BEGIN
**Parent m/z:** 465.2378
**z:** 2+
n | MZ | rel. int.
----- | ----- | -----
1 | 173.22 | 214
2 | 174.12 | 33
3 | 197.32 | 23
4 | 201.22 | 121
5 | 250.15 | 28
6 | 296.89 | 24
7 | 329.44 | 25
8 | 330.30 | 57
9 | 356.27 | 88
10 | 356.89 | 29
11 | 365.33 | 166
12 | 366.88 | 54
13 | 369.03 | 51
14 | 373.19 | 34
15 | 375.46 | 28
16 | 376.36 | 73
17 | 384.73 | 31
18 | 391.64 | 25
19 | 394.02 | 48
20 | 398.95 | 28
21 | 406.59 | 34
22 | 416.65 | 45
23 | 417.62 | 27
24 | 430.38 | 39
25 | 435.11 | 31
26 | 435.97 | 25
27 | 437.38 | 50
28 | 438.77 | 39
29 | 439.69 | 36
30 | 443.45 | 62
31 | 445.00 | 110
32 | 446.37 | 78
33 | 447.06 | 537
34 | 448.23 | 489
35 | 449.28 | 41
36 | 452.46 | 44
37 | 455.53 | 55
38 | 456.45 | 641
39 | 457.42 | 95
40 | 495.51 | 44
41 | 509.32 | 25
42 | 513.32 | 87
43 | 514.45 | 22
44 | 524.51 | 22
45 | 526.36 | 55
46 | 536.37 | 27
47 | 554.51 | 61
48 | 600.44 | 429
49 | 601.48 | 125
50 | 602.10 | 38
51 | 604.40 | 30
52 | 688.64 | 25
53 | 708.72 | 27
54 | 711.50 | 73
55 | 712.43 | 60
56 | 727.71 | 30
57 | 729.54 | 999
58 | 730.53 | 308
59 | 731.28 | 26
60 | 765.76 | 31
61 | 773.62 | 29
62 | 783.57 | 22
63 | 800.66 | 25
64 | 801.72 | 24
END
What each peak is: 173.22 [a2], 201.22 [b2], 330.30 [b3], 356.27 [y7-H2O^2], 365.33 [y7^2], 376.36 [y4], 456.45 [precursor-H2O^2], 513.32 [y5], 514.45 [y5 isotope], 536.37 [b5-H2O], 554.51 [b5], 600.44 [y6], 601.48 [y6 isotope], 711.50 [y7-H2O], 729.54 [y7], 730.53 [y7 isotope], 783.57 [b8]
Rank 1: SIESHATGK - almost certain
Mods: none
Measured neutral mass: 928.461 Da
Stretches of unproven order: S1-I2, A6-G8

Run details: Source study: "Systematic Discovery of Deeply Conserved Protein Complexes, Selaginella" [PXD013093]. The sample was obtained from Selaginella moellendorffii. Recorded for this sample: run type: fraction series; material: green tissue; extract: native protein extract, size exclusion chromatography; fraction: SEC fraction 23. Digestion: trypsin. Spectrometer: Orbitrap Fusion Lumos. Fragments were measured at unit resolution, so match them within 0.5 m/z.